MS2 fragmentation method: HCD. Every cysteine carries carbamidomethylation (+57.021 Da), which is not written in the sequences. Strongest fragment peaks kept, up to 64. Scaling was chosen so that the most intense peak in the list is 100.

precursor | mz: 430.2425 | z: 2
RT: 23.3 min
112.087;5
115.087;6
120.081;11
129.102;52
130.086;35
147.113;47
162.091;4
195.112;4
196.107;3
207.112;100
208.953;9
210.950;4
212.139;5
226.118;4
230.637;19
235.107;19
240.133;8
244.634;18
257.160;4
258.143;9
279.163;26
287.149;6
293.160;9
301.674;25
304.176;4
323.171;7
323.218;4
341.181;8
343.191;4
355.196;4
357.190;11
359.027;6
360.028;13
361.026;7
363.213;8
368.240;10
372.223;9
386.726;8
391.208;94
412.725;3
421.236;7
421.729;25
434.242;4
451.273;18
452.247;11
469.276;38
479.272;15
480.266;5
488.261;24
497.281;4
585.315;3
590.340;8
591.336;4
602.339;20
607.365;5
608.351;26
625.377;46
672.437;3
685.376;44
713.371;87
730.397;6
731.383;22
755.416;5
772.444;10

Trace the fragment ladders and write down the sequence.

The neutral mass is 858.470 Da for the 2+ precursor at m/z 430.2425.

y ladder as read from the C-terminus, with water plus a proton (19.018) as the base:
y1 147.113: +128.095 = K
y3 372.223: +225.110 = a gap (could be P + Q, in either order)
y4 469.276: +97.053 = P
y5 625.377: +156.101 = R
y6 772.444: +147.067 = F
Final y -> MH+: 87.03 = S

b ladder from the N-terminus, baseline proton = 1.007:
b2 235.107: +234.100 = a gap (could be A + Y, or F + S, or H + P, in either order)
b3 391.208: +156.101 = R
b4 488.261: +97.053 = P
b5 585.315: +97.054 = P
b6 713.371: +128.056 = Q
From the final b ion to the full peptide (MH+, water subtracted): 128.10 = K

Assigned peptide SFRPPQK, theoretical mass 858.471 Da.

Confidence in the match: firm
Fragment assignments: a2 at 207.112, b3 at 391.208, b6 at 713.371, y1-H2O at 129.102, y1 at 147.113, y5 at 625.377, a6 at 685.376, y4 at 469.276, y1-NH3 at 130.086, y5-NH3 at 608.351, prec-NH3^2+ at 421.729, b4 at 488.261, b2 at 235.107, b4^2+ at 244.634, int(RPPQ) at 479.272, y4-NH3 at 452.247, Imm-F at 120.081, b6^2+ at 357.190, y6 at 772.444, y2-NH3 at 258.143, y3 at 372.223, b5^2+ at 293.160, a3 at 363.213, y6^2+ at 386.726, int(PPQ) at 323.171, prec-H2O^2+ at 421.236, y6-NH3 at 755.416, Imm-R-NH3 at 112.087, int(PQ) at 226.118, y2-H2O at 257.160, y3-NH3 at 355.196, int(PP) at 195.112, int(FR) at 304.176, b5 at 585.315